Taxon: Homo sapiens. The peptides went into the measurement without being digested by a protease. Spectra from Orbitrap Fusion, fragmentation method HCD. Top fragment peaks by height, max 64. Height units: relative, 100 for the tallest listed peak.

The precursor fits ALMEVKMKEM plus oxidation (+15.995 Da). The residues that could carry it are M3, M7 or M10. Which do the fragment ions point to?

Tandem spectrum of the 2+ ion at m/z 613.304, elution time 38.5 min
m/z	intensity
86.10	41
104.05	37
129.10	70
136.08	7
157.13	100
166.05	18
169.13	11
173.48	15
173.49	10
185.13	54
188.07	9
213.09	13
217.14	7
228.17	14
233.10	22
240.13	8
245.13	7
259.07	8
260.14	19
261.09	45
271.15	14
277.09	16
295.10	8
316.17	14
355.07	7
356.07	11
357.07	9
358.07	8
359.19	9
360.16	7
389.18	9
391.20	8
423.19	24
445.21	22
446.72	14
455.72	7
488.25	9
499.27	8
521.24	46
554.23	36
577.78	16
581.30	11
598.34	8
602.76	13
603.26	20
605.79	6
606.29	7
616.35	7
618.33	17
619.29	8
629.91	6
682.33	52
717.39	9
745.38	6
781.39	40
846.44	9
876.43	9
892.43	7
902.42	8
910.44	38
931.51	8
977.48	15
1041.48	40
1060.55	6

Result: site M10, ALMEVKMKEM(+15.99). With the modification on M10 there is a fit to y1+ at 166.05, y2+ at 295.10 and y3+ at 423.19; with it on M7 there is not. There is a fit between y5+ at 682.33, y6+ at 781.39 and y7+ at 910.44 and M10, and none between y5+ at 682.33, y6+ at 781.39 and y7+ at 910.44 and M3.

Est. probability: 99%
Identified fragments: 166.05 (y1+); 295.10 (y2+); 423.19 (y3+); 554.23 (y4+); 682.33 (y5+); 781.39 (y6+); 391.20 (y6++); 910.44 (y7+); 455.72 (y7++); 1041.48 (y8+); 521.24 (y8++); 577.78 (y9++); 185.13 (b2+); 316.17 (b3+); 445.21 (b4+); 931.51 (b8+); 1060.55 (b9+); 277.09 (y2-H2O+); 359.19 (y3-CH4SO+); 618.33 (y5-CH4SO+); 717.39 (y6-CH4SO+); 846.44 (y7-CH4SO+); 892.43 (y7-H2O+); 446.72 (y7-H2O++); 977.48 (y8-CH4SO+); 157.13 (a2+); 581.30 (parent-CH4SO++); 217.14 (int. LM-CO); 228.17 (int. VK); 233.10 (int. ME-CO); 245.13 (int. LM); 260.14 (int. KM); 261.09 (int. ME); 360.16 (int. MEV); 389.18 (int. MKE); 488.25 (int. MEVK); 86.10 (L/I immonium); 104.05 (M immonium)